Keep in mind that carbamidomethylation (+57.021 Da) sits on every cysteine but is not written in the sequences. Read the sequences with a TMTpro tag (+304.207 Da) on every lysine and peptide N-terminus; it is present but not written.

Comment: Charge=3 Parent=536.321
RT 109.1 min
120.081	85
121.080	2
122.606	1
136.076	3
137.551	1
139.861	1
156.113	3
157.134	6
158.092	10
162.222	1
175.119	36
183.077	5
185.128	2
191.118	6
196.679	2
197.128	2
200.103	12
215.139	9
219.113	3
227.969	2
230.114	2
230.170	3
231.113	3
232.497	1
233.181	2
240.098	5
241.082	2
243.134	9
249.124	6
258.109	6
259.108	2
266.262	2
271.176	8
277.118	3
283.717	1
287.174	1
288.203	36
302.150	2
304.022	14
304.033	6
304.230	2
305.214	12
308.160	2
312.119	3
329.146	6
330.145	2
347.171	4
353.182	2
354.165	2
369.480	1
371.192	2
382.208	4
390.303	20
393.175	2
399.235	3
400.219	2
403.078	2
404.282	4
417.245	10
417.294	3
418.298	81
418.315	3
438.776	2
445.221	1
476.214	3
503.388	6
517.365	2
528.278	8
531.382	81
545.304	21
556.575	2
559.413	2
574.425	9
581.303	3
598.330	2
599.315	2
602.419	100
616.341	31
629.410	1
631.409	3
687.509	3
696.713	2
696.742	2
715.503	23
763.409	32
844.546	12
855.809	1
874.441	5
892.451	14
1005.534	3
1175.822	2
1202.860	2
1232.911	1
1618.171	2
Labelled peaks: b3 (602.419); imm F (120.081); b1 (418.298); b2 (531.382); y1 (175.119); y2 (288.203); y6 (763.409); y5 (616.341); b4 (715.503); y4 (545.304); a1 (390.303); y7 (892.451); cleaved tag (305.214); b5 (844.546); internal AQ (200.103); y3 (417.245); y1-NH3 (158.092); a3 (574.425); internal LE (243.134); internal LE-CO (215.139); y2-NH3 (271.176); y4-NH3 (528.278); internal AQE (329.146); internal QE (258.109); a2 (503.388); internal LA-CO (157.134); internal FA-CO (191.118); internal EF-CO (249.124); y7-H2O (874.441); internal QE-H2O (240.098); internal FAQ (347.171); y6++ (382.208); a4 (687.509); internal FA (219.113); internal EFAQ (476.214); y3-H2O (399.235); internal EF (277.118); y8 (1005.534); y5-NH3 (599.315); internal QEL-H2O (353.182); y3-NH3 (400.219); internal QE-CO (230.114); y5-H2O (598.330); internal EF-H2O (259.108); internal QEL (371.192); internal LA (185.128)
First choice: LLALEFAQELR
Estimated confidence: secure
Modified residues: only the fixed ones | Formula: C68[13C]7H124N16[15N]2O20 | Matched intensity: 87% | Bond coverage: 10 of 10 | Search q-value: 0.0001 | Protein: Urocanate hydratase (Uroc1, D3ZIC2) | Residues: 59-69 | Residues whose order the peaks leave open: none

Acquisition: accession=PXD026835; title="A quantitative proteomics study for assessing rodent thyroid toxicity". Origin (species): Rattus norvegicus. The sample: strain: Wistar (RjHan:WI), male; material: liver; fraction: 2. The proteins were cleaved with trypsin. These are HCD spectra acquired on Q Exactive HF.